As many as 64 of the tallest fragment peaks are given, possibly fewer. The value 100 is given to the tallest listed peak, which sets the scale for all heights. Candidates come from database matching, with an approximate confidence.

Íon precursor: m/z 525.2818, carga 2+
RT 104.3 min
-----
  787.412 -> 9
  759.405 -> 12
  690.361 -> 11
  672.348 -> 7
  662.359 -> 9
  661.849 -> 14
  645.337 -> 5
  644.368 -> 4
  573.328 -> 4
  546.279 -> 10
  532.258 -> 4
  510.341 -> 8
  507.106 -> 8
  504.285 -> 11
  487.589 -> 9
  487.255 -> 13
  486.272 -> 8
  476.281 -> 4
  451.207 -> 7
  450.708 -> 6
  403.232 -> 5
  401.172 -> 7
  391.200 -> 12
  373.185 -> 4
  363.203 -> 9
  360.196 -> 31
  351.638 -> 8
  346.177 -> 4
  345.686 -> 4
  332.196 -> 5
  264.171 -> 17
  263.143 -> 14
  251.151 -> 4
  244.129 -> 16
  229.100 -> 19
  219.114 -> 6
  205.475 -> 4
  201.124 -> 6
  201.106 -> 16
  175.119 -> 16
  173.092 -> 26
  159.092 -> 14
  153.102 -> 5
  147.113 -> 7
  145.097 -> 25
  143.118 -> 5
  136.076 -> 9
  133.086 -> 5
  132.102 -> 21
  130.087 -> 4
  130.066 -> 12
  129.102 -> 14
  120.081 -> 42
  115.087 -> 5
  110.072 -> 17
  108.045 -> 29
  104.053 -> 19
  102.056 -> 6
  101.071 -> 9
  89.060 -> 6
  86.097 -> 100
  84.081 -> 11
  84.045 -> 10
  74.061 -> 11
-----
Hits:
  TAAFIWPML (0.99)
Chemical formula: C52H76N10O11S
Calculated mass: 1048.5416 Da
Organism: Homo sapiens
Order not shown by the fragments: T1-A2
Matched peaks:
y1	132.102
y2	263.143
y3	360.196
y4	546.279
b2	173.092
b3	244.129
b4	391.200
b5	504.285
b6	690.361
b7	787.412
b4-18	373.185
b5-18	486.272
b6-18	672.348
a1	74.061
a2	145.097
a4	363.203
internal PM-28	201.106
internal AF	219.114
internal PM	229.100
internal AFI	332.196
internal AAFI	403.232
imm L/I	86.097
imm M	104.053
imm F	120.081
imm W	159.092

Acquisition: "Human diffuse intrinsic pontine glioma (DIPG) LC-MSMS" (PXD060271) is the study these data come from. Sample origin: Homo sapiens. Experimental condition: material: cells; extract: anti-Flag immunoprecipitation. Digestion was done with trypsin. Run on Q Exactive HF, fragmented with HCD.